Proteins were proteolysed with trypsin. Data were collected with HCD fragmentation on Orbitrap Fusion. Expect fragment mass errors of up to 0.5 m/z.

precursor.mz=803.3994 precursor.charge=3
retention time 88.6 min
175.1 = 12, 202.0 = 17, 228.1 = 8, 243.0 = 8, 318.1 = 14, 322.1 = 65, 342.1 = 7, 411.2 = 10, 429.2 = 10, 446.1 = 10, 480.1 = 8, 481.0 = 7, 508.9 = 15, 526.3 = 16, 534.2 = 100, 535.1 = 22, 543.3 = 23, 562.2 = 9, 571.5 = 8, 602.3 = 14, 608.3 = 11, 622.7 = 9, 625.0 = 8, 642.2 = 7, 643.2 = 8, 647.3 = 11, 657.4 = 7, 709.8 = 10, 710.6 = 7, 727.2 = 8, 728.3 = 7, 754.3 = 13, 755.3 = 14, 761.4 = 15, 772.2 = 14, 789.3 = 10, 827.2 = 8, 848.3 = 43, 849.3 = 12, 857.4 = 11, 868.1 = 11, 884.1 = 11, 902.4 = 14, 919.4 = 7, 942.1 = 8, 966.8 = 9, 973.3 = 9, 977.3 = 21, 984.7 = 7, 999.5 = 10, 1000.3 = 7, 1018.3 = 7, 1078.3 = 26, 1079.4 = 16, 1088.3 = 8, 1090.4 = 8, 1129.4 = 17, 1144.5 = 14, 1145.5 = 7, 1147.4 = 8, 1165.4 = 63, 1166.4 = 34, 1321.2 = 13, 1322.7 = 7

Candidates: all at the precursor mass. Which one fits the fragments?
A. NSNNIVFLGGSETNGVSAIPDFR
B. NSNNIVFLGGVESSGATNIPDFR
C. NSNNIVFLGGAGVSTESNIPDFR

Option C, NSNNIVFLGGAGVSTESNIPDFR. Tally of matched b and y ions: 13 for A, 13 for B and 19 for C.

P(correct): 0.99
Ions assigned: 175.1 is y1, 322.1 is y2, 534.2 is y4, 647.3 is y5, 761.4 is y6, 848.3 is y7, 977.3 is y8, 1078.3 is y9, 1165.4 is y10, 754.3 is y15^2, 884.1 is y17^2, 202.0 is b2, 543.3 is b5, 642.2 is b6, 789.3 is b7, 902.4 is b8, 508.9 is b10^2, 1144.5 is b12, 622.7 is b13^2, 999.5 is b10-17, 535.1 is y4+i, 849.3 is y7+i, 1000.3 is b10-17+i, 1079.4 is y9+i, 1145.5 is b12+i, 1166.4 is y10+i